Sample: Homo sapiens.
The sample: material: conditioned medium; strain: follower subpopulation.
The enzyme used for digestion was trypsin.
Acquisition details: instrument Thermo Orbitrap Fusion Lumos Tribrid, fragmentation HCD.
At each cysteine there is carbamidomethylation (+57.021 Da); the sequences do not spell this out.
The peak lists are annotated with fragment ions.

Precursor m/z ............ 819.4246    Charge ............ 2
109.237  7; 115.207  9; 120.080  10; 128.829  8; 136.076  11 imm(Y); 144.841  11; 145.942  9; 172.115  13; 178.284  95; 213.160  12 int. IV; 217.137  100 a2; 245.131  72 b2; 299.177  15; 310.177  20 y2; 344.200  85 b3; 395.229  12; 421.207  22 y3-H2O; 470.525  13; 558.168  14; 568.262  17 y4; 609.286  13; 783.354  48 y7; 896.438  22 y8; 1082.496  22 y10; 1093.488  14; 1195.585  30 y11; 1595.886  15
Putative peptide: MIVVLGEIGGTEEYK
Assignment confidence: near certain, 99%
Modified residues: none
Elemental formula: C73H120N16O24S
Theoretical neutral mass: 1636.8382 Da
Precursor mass error: -2.2 ppm
Share of listed intensity explained: 64%
Bond coverage: 8 of 14
Protein: ATP-citrate synthase (ACLY, P53396)
Position in protein: 712-726
Neutral mass: 1636.835 Da
Residues whose order the peaks leave open: M1-I2, G6-E7, G9-T11, Y14-K15